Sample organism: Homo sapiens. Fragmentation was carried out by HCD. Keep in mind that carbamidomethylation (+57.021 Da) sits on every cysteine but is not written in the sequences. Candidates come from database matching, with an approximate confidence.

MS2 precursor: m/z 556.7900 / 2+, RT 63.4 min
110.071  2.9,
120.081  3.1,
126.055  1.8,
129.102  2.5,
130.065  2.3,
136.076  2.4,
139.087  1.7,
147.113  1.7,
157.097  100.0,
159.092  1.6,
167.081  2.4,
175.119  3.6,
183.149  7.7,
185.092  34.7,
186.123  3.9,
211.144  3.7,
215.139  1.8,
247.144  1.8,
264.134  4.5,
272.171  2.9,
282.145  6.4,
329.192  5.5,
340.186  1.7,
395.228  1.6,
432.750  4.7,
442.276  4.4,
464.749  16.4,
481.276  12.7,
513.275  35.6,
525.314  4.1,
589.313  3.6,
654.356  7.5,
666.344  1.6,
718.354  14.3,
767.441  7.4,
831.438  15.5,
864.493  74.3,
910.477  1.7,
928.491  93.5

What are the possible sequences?
SPPLEM[+15.9949]LGPR - secure, 99%

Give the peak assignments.
175.119 y1 | 272.171 y2 | 329.192 y3 | 442.276 y4 | 589.313 y5 | 718.354 y6 | 831.438 y7 | 928.491 y8 | 464.749 y8++ | 513.275 y9++ | 185.092 b2 | 282.145 b3 | 395.228 b4 | 525.314 y5-CH4SO | 654.356 y6-CH4SO | 767.441 y7-CH4SO | 864.493 y8-CH4SO | 910.477 y8-H2O | 432.750 y8-CH4SO++ | 481.276 y9-CH4SO++ | 167.081 b2-H2O | 264.134 b3-H2O | 157.097 a2 | 183.149 int(PL-CO) | 211.144 int(PL) | 340.186 int(PLE)